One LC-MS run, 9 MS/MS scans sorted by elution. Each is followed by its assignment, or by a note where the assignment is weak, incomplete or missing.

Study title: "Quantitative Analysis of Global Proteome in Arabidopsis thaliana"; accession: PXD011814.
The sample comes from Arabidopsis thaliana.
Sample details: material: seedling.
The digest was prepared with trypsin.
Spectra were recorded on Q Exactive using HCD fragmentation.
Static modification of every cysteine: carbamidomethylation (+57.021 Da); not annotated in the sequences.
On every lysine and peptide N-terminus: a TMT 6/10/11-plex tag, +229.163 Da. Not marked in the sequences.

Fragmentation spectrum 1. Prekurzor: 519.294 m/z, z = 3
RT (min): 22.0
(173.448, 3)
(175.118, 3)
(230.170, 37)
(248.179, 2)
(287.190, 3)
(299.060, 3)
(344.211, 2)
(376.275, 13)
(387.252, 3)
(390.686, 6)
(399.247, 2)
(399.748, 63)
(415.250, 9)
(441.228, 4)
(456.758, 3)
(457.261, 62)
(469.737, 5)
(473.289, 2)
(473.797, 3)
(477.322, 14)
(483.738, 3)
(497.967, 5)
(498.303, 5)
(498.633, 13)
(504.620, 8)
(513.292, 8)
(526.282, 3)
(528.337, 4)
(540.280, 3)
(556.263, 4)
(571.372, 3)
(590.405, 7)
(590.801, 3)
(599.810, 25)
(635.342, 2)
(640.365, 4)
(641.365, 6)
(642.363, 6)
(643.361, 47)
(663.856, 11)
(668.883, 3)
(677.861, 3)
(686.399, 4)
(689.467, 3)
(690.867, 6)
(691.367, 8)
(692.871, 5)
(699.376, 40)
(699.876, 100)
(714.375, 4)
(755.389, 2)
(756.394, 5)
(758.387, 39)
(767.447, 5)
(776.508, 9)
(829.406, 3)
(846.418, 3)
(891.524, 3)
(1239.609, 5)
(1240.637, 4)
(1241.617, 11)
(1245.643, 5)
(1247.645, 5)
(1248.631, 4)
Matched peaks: tag ion (230.170), b(1) (287.190), b(2) (344.211), y(1) (376.275), a(3) (387.252), b(3) (415.250), y(6) 2+ (457.261), y(2) (477.322), p-H2O 3+ (513.292), b(4) (528.337), y(3) (590.405), y(10) 2+ (635.342), b(5) (643.361), y(4) (689.467), y(5) (776.508)
Putative peptide: GGAIDDSVITK with a sodium ion in place of a proton (+21.982 Da); the site is not settled - high

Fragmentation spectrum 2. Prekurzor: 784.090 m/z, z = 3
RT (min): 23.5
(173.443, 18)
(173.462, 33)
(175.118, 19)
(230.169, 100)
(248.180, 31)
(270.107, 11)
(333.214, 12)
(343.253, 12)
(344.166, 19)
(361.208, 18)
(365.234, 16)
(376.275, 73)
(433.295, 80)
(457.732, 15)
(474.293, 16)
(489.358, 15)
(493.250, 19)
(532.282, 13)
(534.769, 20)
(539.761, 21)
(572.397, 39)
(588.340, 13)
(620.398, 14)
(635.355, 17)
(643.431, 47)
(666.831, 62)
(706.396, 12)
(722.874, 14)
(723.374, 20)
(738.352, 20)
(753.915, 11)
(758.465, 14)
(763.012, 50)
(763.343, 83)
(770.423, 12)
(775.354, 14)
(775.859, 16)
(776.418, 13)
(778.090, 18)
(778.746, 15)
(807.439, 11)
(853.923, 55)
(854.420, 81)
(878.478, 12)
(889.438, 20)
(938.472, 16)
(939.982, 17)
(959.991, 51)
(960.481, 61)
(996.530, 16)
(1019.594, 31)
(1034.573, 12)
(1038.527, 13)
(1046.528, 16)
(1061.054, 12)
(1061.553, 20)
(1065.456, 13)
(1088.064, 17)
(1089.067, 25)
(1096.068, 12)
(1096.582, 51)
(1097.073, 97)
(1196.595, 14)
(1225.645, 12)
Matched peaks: tag ion (230.169), y(1) (376.275), y(3) (572.397), y(4) (643.431), b(8) 2+ (722.874), b(8) 2+ iso1 (723.374), y(5) (758.465), p-NH3 3+ (778.090), b(10) 2+ (853.923), b(10) 2+ iso1 (854.420), b(11) 2+ (889.438), y(7) (1034.573)
Putative peptide: SEYGKEYEFDAPVK at M+1 - moderate

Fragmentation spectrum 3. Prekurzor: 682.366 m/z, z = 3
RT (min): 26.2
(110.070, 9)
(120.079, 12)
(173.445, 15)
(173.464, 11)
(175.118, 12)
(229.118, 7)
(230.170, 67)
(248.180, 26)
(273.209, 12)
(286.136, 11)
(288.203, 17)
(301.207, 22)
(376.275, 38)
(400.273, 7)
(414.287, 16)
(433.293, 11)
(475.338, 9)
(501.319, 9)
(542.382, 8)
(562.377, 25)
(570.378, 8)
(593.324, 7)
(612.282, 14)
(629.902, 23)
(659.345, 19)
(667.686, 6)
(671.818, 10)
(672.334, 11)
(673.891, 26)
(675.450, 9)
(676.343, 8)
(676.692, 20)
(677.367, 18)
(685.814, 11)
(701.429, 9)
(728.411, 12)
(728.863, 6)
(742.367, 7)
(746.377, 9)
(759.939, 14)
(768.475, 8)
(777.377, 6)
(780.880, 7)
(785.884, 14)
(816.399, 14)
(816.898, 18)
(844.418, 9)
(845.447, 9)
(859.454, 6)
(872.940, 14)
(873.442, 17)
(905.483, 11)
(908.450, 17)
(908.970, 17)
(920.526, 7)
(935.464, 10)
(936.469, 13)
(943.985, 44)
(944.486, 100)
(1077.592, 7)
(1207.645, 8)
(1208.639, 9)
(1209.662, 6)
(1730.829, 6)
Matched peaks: -
Putative peptide: none found

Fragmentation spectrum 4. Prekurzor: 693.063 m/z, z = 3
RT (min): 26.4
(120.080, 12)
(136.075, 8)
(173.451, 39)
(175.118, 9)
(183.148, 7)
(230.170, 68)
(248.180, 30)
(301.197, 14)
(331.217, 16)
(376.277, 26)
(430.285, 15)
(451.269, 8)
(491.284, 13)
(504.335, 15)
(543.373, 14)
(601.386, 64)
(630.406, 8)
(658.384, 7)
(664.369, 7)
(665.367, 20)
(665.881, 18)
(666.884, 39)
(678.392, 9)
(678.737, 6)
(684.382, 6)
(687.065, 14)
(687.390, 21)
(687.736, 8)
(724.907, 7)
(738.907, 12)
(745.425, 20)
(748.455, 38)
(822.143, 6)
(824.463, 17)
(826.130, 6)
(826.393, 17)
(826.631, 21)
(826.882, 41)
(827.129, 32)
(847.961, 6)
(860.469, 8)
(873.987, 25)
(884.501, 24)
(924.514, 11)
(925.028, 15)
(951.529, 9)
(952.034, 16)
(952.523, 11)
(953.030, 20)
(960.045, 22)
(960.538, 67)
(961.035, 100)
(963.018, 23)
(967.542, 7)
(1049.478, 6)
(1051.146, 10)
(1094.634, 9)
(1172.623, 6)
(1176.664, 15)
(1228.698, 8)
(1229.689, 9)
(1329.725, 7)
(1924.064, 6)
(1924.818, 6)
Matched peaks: immonium F (120.080), tag ion (230.170), y(4) 2+ (301.197), b(1) (331.217), y(1) (376.277), b(2) (430.285), b(6) 2+ (451.269), b(7)-NH3 2+ (491.284), y(3) (504.335), b(3) (543.373), y(4) (601.386), b(4) (630.406), y(9)-NH3 2+ (658.384), b(9) 2+ (665.367), y(9) 2+ (666.884), p-H2O 3+ (687.065), p-NH3 3+ (687.390), b(10) 2+ (738.907), b(5) (745.425), y(5) (748.455), y(12) 2+ (824.463), y(13) 2+ (873.987), b(6)-NH3 (884.501), b(8)-NH3 (1094.634), y(8) (1176.664), b(9) (1329.725)
Putative peptide: TVISDRPLW(diox)FPGAK - high

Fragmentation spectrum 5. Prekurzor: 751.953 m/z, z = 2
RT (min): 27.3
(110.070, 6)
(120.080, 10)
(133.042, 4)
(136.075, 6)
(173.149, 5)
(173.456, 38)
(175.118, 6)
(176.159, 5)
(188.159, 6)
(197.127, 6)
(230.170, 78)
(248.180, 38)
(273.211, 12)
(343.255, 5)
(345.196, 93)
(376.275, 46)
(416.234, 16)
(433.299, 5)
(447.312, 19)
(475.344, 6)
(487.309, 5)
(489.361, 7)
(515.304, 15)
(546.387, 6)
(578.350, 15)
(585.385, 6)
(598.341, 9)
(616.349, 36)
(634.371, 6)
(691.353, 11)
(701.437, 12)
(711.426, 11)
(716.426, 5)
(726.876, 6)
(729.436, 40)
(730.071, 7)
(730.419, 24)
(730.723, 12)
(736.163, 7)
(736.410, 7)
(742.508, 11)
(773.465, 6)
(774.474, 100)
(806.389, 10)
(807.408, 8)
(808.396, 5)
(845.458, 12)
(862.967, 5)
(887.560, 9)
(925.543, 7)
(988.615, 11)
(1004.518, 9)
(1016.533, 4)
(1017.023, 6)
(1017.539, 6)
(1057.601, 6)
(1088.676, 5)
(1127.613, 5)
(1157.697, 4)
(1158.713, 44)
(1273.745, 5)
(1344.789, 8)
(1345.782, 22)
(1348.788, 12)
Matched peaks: int. PV (197.127), tag ion (230.170), b(1) (345.196), y(1) (376.275), b(2) (416.234), y(2) (447.312), a(3) (487.309), b(3) (515.304), y(3) (578.350), b(4)-H2O (598.341), b(4) (616.349), a(5) (701.437), b(5)-H2O (711.426), b(5) (729.436), y(5) (774.474), y(6) (887.560), b(7) (925.543), y(7) (988.615), y(9) (1158.713)
Putative peptide: N(deam)AVTIPVMAK - very high

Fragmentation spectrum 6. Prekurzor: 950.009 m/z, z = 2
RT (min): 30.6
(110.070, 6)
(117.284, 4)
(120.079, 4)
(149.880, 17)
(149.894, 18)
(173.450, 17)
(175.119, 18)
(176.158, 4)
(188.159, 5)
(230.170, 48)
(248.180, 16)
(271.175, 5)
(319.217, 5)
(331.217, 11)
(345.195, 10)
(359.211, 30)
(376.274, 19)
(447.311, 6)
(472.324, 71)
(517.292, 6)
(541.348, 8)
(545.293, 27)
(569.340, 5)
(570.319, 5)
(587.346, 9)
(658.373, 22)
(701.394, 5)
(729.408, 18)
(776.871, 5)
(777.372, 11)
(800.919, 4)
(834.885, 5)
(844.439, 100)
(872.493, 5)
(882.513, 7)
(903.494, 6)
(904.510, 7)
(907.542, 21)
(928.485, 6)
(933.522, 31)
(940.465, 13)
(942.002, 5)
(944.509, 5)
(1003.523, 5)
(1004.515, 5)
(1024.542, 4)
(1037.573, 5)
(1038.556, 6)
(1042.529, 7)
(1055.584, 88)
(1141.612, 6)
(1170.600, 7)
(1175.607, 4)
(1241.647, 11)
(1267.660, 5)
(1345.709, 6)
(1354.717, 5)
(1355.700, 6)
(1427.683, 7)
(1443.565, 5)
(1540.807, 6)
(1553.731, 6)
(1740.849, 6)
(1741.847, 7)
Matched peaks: y(1) (175.119), tag ion (230.170), y(2)-NH3 (271.175), a(1) (331.217), b(1) (359.211), y(4) (472.324), a(2) (517.292), b(2) (545.293), y(5)-NH3 (570.319), y(5) (587.346), b(3) (658.373), y(6) (701.394), b(4) (729.408), b(5) (844.439), b(7)-H2O (1024.542), y(10)-H2O (1037.573), y(10)-NH3 (1038.556), b(7) (1042.529), y(10) (1055.584), b(8) (1141.612), y(11) (1170.600), y(12) (1241.647), y(13) (1354.717), b(11) (1427.683), y(14) (1540.807)
Putative peptide: EWLADPTVGNN(deam)AIIR - very high

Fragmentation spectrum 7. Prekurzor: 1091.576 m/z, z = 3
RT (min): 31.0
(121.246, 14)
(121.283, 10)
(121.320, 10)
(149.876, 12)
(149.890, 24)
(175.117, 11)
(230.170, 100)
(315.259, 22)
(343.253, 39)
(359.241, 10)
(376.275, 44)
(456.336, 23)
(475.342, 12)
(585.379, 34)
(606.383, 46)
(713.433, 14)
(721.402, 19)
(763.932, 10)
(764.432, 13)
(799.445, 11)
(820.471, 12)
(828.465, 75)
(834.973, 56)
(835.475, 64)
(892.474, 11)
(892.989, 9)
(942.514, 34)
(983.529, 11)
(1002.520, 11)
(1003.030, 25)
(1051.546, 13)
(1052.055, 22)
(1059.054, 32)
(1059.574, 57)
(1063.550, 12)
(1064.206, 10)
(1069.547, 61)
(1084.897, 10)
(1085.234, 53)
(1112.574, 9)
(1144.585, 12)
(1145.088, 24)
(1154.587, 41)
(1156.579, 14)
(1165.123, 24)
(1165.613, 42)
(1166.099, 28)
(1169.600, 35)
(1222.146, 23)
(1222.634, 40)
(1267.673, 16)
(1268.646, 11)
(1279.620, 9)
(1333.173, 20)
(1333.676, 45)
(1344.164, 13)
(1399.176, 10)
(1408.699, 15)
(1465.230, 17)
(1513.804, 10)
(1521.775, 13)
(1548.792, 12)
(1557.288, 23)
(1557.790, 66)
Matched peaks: tag ion (230.170), a(1) (315.259), b(1) (343.253), y(1) (376.275), b(2) (456.336), y(2) (475.342), b(3) (585.379), y(3) (606.383), b(4) (713.433), y(4) (721.402), y(9) 2+ (763.932), y(9) 2+ iso1 (764.432), y(10) 2+ (799.445), y(5) (820.471), b(5) (828.465), y(11) 2+ (834.973), y(11) 2+ iso1 (835.475), y(12) 2+ (892.474), b(6) (942.514), y(6) (983.529), y(14) 2+ (1002.520), y(14) 2+ iso1 (1003.030), b(15) 2+ (1051.546), b(15) 2+ iso1 (1052.055), y(15) 2+ (1059.054), p-H2O 3+ (1084.897), p-NH3 3+ (1085.234), y(7) (1112.574), b(17) 2+ (1144.585), b(17) 2+ iso1 (1145.088), b(8) (1154.587), y(17)-NH3 2+ (1156.579), y(17) 2+ (1165.123), y(8) (1169.600), y(18) 2+ (1222.146), b(9) (1267.673), b(20) 2+ (1333.173), b(20) 2+ iso1 (1333.676), y(21)-H2O 2+ (1399.176)
Putative peptide: LLEQDNPDLGYDAAKGEYVDMVK at M+2 - very high

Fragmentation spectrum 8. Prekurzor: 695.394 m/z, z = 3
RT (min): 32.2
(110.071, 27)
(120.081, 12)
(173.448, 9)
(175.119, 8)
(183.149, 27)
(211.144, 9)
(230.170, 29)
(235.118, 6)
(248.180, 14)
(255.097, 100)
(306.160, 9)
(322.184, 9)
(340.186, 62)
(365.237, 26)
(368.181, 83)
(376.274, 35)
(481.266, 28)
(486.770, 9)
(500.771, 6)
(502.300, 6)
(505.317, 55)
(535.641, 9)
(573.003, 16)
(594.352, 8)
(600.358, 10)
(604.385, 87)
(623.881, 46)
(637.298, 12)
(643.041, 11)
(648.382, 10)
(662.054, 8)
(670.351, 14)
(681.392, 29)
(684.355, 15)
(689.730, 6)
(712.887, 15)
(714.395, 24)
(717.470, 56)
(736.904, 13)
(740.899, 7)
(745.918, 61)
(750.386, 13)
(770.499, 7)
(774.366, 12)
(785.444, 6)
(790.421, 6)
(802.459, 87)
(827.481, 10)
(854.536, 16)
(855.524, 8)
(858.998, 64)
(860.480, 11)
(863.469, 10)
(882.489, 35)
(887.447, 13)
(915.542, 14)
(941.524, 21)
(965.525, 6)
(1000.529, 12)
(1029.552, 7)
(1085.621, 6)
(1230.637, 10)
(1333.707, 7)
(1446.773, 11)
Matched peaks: immonium H (110.071), immonium F (120.081), y(1) (175.119), tag ion (230.170), y(2) (322.184), b(3) (600.358), y(5) (648.382), b(4) (714.395), y(6) (785.444), b(5) (827.481), y(14) 2+ (863.469), y(7) (882.489), b(6) (941.524), y(8) (1029.552)
Putative peptide: QLENLNLFPHNIVFR at M+1 - high

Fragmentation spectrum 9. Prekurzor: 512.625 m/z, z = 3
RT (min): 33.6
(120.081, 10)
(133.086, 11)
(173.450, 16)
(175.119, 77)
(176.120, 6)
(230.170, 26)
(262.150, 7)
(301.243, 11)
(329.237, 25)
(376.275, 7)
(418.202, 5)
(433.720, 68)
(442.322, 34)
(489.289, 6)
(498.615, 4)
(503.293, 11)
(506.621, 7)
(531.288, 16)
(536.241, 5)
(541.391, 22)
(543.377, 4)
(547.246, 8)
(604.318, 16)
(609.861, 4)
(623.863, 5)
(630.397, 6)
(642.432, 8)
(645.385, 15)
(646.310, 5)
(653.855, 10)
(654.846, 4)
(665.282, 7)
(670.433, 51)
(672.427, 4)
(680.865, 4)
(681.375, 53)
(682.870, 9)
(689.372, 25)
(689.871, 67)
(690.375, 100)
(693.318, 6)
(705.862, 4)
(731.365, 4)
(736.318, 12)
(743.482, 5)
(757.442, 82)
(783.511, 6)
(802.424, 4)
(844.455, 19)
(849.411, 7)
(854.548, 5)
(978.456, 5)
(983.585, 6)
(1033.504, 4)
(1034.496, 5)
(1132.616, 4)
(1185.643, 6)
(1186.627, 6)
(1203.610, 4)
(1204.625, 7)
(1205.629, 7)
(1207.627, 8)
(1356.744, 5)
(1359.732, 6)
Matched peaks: y(1) (175.119), y(1) iso1 (176.120), tag ion (230.170), a(1) (301.243), b(1) (329.237), y(3) (418.202), y(7) 2+ (433.720), b(2) (442.322), p-H2O 3+ (506.621), y(4) (531.288), b(3) (541.391), y(10) 2+ (604.318), y(5)-NH3 (665.282), b(4) (670.433), y(6)-NH3 (736.318), b(5) (783.511), y(7)-NH3 (849.411), b(6) (854.548), y(8)-NH3 (978.456), y(10) (1207.627)
Putative peptide: VLVELAELQDR with a sodium ion in place of a proton (+21.982 Da); the site is not settled - high